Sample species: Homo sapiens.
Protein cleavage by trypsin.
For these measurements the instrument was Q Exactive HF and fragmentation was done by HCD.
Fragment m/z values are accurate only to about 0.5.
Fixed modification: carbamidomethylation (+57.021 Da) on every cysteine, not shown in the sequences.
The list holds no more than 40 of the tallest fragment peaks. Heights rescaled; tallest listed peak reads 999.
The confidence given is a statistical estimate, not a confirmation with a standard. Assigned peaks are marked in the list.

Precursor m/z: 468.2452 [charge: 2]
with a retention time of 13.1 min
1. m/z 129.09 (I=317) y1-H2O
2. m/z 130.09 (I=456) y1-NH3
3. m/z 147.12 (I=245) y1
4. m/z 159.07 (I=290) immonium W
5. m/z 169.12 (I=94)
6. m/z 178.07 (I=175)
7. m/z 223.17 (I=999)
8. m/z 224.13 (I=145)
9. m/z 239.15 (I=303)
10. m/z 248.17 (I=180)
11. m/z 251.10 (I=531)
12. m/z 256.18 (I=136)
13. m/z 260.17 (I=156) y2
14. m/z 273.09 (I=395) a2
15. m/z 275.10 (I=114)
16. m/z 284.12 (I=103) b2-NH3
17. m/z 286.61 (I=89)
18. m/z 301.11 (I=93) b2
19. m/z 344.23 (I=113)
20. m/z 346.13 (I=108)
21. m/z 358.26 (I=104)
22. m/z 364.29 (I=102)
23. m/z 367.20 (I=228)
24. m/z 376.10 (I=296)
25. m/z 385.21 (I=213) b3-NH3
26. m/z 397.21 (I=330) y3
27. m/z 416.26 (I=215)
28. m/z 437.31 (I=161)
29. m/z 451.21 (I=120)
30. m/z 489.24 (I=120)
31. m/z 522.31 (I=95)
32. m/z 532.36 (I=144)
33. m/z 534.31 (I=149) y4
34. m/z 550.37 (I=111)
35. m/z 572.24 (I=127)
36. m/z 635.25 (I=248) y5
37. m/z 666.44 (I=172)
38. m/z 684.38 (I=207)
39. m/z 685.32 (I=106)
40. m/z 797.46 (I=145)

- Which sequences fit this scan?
  NWTHHIK
Conf.: secure, 99%
Competing matches: none found

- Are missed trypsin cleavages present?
  None.

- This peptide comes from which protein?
  Pleckstrin homology domain-containing family G member 3 (PLEKHG3, A1L390), residues 384 to 390.